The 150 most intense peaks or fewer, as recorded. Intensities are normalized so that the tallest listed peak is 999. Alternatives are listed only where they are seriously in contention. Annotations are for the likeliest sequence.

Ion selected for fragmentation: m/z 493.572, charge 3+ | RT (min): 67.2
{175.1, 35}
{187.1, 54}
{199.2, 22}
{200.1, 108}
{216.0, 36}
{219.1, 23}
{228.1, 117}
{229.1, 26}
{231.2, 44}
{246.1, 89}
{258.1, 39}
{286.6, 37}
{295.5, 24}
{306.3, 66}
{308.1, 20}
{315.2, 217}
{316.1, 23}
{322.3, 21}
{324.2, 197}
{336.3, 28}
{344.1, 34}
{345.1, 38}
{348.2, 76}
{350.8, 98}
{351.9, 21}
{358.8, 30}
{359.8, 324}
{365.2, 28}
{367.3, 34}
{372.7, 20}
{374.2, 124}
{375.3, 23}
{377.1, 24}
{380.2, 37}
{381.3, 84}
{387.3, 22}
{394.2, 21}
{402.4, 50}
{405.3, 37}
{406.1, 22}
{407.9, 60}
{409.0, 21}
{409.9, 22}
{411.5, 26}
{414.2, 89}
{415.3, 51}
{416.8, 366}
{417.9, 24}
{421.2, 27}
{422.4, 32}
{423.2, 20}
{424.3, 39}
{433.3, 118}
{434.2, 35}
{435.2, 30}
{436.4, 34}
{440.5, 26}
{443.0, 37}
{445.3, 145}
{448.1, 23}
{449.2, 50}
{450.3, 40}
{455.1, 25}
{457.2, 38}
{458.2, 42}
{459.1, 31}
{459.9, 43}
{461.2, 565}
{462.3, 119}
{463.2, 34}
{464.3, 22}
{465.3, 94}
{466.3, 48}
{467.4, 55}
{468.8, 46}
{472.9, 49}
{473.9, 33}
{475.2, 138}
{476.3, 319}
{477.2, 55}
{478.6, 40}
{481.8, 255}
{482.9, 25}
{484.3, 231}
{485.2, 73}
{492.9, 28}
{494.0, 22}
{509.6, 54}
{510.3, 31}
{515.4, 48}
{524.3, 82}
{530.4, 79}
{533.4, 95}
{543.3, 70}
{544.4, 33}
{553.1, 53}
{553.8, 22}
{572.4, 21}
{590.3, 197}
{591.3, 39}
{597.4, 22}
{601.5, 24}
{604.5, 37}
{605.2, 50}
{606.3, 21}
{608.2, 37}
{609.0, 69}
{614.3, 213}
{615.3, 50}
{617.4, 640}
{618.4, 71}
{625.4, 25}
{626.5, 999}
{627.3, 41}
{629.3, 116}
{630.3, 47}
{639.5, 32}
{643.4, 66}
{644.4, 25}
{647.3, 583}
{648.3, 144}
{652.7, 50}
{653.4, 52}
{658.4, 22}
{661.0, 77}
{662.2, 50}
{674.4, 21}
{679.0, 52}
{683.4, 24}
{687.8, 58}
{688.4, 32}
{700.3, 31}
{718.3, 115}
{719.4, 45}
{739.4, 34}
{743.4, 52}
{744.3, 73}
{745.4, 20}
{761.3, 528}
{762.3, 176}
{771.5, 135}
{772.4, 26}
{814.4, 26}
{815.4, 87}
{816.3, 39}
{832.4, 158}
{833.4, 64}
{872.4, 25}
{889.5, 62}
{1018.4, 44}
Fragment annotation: 175.1 (y1) | 246.1 (y2) | 374.2 (y3) | 461.2 (y4) | 590.3 (y5) | 647.3 (y6) | 324.2 (y6 2+) | 718.3 (y7) | 359.8 (y7 2+) | 433.3 (y8 2+) | 533.4 (y10 2+) | 626.5 (y11 2+) | 228.1 (b2) | 414.2 (b3) | 543.3 (b4) | 614.3 (b5) | 761.3 (b6) | 381.3 (b6 2+) | 832.4 (b7) | 416.8 (b7 2+) | 889.5 (b8) | 445.3 (b8 2+) | 1018.4 (b9) | 617.4 (b11 2+) | 629.3 (y6-H2O) | 315.2 (y6-H2O 2+) | 350.8 (y7-H2O 2+) | 524.3 (y10-H2O 2+) | 200.1 (a2) | 375.3 (y3 iso1) | 462.3 (y4 iso1) | 544.4 (b4 iso1) | 591.3 (y5 iso1) | 615.3 (b5 iso1) | 630.3 (y6-H2O iso1) | 648.3 (y6 iso1) | 719.4 (y7 iso1) | 762.3 (b6 iso1) | 833.4 (b7 iso1)
Suggested sequence: NLWEAFAGESQAR - high
Modified residues: none; Chemical formula: C65H95N19O21; Explained intensity: 59%; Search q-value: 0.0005; Precursor neutral mass: 1477.694 Da

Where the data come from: Peptides were generated by digestion with trypsin. The mass spectrometer used was LTQ Orbitrap Velos, with CID as the fragmentation method. MS2 resolution: low (0.5 m/z tolerance).